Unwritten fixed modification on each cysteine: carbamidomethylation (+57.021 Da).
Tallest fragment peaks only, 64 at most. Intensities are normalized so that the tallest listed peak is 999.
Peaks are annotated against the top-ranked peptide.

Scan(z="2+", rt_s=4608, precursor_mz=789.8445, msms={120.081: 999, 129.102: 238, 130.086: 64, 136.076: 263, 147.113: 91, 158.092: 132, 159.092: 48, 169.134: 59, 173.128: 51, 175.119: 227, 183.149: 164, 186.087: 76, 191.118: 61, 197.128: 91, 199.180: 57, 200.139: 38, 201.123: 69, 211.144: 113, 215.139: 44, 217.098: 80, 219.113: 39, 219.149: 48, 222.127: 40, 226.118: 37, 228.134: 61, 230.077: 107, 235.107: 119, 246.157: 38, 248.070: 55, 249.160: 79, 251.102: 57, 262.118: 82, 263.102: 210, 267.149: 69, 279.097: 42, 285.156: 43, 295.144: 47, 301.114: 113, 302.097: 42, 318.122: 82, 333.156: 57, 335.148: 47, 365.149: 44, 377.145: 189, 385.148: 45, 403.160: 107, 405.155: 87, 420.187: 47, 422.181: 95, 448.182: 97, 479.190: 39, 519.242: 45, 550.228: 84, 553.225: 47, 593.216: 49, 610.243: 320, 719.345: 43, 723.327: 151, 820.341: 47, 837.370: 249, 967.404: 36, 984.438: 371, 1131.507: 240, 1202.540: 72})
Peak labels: 120.08 -> F immonium, 984.44 -> y8, 610.24 -> y5, 837.37 -> y7, 1131.51 -> y9, 175.12 -> y1, 263.10 -> b2, 377.15 -> b3, 723.33 -> y6, 158.09 -> y1-NH3, 235.11 -> a2, 301.11 -> int DNA, 230.08 -> int DN, 448.18 -> b4, 422.18 -> y3, 405.16 -> y3-NH3, 262.12 -> int FN, 318.12 -> y2-NH3, 186.09 -> int NA, 1202.54 -> y10, 267.15 -> int FF-CO, 191.12 -> int AF-CO, 228.13 -> int NL, 333.16 -> int NAF, 248.07 -> int SC, 593.22 -> y5-NH3, 820.34 -> y7-NH3, 420.19 -> a4, 335.15 -> y2, 553.23 -> y4, 295.14 -> int FF, 285.16 -> int NLG, 219.11 -> int AF, 200.14 -> int NL-CO, 967.40 -> y8-NH3
Best hit: FDNAFFNLGMSCR
ID confidence: near certain, 99%
Modifications: only the fixed ones
Formula: C69H99N19O20S2
Cleavages seen: 11 of 12
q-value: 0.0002
Organism: Treponema denticola

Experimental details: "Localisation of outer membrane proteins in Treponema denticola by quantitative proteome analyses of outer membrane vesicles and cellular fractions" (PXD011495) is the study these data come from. The sample was obtained from Treponema denticola ATCC 35405. The sample: strain: ATCC 35405. enzyme=trypsin. Run on Q Exactive.